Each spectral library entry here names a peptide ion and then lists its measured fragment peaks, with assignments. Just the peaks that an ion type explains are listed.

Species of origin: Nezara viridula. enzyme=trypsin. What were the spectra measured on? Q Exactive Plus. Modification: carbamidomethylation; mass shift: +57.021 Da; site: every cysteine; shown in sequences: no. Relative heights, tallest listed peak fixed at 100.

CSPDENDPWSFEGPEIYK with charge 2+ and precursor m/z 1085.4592
> 213.087 <17.5> "int PD"
> 220.074 <16.2> "a2"
> 248.069 <22.8> "b2"
> 310.176 <29.2> "y2"
> 342.129 <21.5> "int PDE"
> 423.259 <9.1> "y3"
> 456.173 <16.6> "int PDEN"
> 571.199 <73.4> "int PDEND"
> 589.192 <7.9> "b5"
> 649.355 <17.1> "y5"
> 703.233 <4.4> "b6"
> 706.375 <47.5> "y6"
> 801.236 <10.6> "b7-17"
> 818.259 <16.9> "b7"
> 835.417 <23.2> "y7"
> 953.420 <4.5> "y16-17^2"
> 961.924 <36.6> "y16^2"
> 982.483 <29.2> "y8"
> 1069.517 <36.8> "y9"
> 1255.604 <10.6> "y10"
> 1352.652 <100.0> "y11"
> 1467.673 <17.3> "y12"
> 1468.680 <17.4> "y12 M+1"
> 1581.730 <17.9> "y13"
Conf.: near certain

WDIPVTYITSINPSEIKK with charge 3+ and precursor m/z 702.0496
> 159.091 <52.1> "immonium W"
> 280.165 <9.9> "int PVT-18"
> 298.175 <23.5> "int PVT"
> 302.113 <100.0> "b2"
> 461.236 <17.0> "int PVTY"
> 574.320 <16.5> "int PVTYI"
> 845.473 <64.0> "y15^2"
> 928.545 <18.5> "y8"
> 1015.568 <28.6> "y9"
> 1116.625 <60.6> "y10"
> 1229.706 <21.0> "y11"
> 1392.783 <16.3> "y12"
> 1493.804 <10.7> "y13"
Conf.: near certain

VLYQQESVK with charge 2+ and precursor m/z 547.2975
> 84.081 <13.3> "immonium K-17"
> 86.097 <80.7> "immonium L/I"
> 129.102 <33.9> "y1-18"
> 136.076 <47.4> "immonium Y"
> 147.113 <15.5> "y1"
> 185.165 <100.0> "a2"
> 213.160 <39.9> "b2"
> 292.129 <10.7> "int YQ"
> 333.214 <9.0> "y3"
> 441.223 <11.1> "y7^2"
> 462.260 <11.6> "y4"
> 590.316 <21.1> "y5"
> 701.353 <13.5> "y6-17"
> 718.373 <26.6> "y6"
> 881.435 <91.8> "y7"
> 994.522 <12.5> "y8"
Conf.: near certain

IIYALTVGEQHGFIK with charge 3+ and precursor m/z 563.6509
> 120.081 <13.7> "immonium F"
> 129.102 <11.3> "y1-18"
> 136.075 <36.8> "immonium Y"
> 147.113 <14.6> "y1"
> 157.133 <5.8> "int AL-28"
> 173.129 <10.3> "int TV-28"
> 185.128 <6.0> "int AL"
> 199.180 <100.0> "a2"
> 201.123 <7.5> "int TV"
> 207.113 <20.4> "int YA-28"
> 215.139 <9.4> "int LT"
> 227.175 <33.8> "b2"
> 235.107 <42.2> "int YA"
> 348.192 <14.8> "int IYA"
> 449.238 <6.5> "int YALT"
> 458.237 <5.3> "y8^2"
> 464.289 <8.4> "y4"
> 507.770 <12.4> "y9^2"
> 558.292 <12.4> "y10^2"
> 601.344 <8.0> "y5"
> 614.836 <19.5> "y11^2"
> 650.355 <7.7> "y12^2"
> 729.402 <6.9> "y6"
> 731.885 <15.3> "y13^2"
> 858.442 <7.0> "y7"
> 915.466 <59.1> "y8"
> 1014.537 <30.3> "y9"
> 1115.582 <29.5> "y10"
> 1228.675 <6.7> "y11"
Conf.: near certain

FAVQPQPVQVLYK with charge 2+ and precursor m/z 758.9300
> 120.081 <14.4> "immonium F"
> 129.102 <4.1> "y1-18"
> 130.086 <3.1> "y1-17"
> 143.118 <4.2> "int AV-28"
> 147.113 <5.4> "y1"
> 171.113 <4.9> "int AV"
> 191.117 <15.5> "a2"
> 219.112 <59.3> "b2"
> 226.118 <15.9> "int QP"
> 228.134 <26.6> "int VQ"
> 299.171 <6.0> "int AVQ"
> 310.176 <7.2> "y2"
> 318.180 <25.0> "b3"
> 325.186 <7.2> "int VQP"
> 422.238 <3.5> "int PQPV"
> 423.260 <5.6> "y3"
> 423.755 <2.9> "y7^2"
> 424.256 <7.8> "int PVQV"
> 446.239 <10.8> "b4"
> 522.328 <5.1> "y4"
> 536.312 <16.5> "y9^2"
> 537.339 <6.4> "int PVQVL"
> 550.299 <3.6> "int PQPVQ"
> 649.366 <10.1> "int PQPVQV"
> 650.383 <9.2> "y5"
> 846.506 <48.0> "y7"
> 957.539 <4.3> "y8-17"
> 1071.617 <100.0> "y9"
> 1182.650 <10.5> "y10-17"
Conf.: near certain